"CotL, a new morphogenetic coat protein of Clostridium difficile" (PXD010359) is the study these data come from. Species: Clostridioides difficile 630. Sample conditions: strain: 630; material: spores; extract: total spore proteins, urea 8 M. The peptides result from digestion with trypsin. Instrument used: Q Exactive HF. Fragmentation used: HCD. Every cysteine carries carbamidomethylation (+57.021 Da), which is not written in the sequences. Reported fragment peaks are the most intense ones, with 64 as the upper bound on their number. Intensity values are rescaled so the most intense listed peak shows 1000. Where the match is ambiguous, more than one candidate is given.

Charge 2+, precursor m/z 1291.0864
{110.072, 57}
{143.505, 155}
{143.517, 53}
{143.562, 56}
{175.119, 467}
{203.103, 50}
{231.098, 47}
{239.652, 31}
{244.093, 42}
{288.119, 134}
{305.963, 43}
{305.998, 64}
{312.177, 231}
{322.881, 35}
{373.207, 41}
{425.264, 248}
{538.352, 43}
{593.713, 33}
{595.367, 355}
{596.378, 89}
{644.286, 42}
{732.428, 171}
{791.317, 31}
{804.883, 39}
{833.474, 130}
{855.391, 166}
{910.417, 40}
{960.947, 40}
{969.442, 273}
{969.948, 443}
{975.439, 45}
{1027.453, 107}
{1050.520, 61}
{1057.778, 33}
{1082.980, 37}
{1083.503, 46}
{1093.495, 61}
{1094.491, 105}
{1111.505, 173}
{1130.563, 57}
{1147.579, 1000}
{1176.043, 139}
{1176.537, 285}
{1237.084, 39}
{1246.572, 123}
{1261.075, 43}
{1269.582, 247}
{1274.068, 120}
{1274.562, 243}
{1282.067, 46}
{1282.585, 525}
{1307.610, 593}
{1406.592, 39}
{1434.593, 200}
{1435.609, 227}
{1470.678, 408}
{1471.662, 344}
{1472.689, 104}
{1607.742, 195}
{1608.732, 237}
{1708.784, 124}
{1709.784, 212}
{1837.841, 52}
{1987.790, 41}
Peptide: TEGLQDTQTHYCPGCTHGIIHR
Assignment confidence: 99%
Mods: only the fixed ones; Formula: C107H165N35O36S2; Calculated mass: 2580.1598 Da; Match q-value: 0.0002; Organism: Clostridioides difficile; Precursor neutral mass: 2580.158 Da; Residues whose order the peaks leave open: T1-E2, L4-D6, T7-Q8, G14-C15
Ions assigned: 175.12 y1 | 312.18 y2 | 425.26 y3 | 538.35 y4 | 595.37 y5 | 732.43 y6 | 833.47 y7 | 1050.52 y9 | 1147.58 y10 | 1307.61 y11 | 1470.68 y12 | 1607.74 y13 | 1708.78 y14 | 969.44 y16²⁺ | 1176.04 y20²⁺ | 231.10 b2 | 288.12 b3 | 644.29 b6 | 1111.51 b10 | 1274.56 b11 | 1434.59 b12 | 1130.56 y10-NH3 | 910.42 y15-NH3²⁺ | 960.95 y16-NH3²⁺ | 855.39 b8-H2O | 1093.50 b10-H2O | 1094.49 b10-NH3 | 203.10 a2 | 1083.50 a10 | 1246.57 a11 | 1282.07 precursor-H2O²⁺ | 1282.59 precursor-NH3²⁺ | 244.09 internal-QD | 110.07 immonium H | 969.95 y16²⁺+i | 1176.54 y20²⁺+i | 1435.61 b12+i | 1608.73 y13+i | 1709.78 y14+i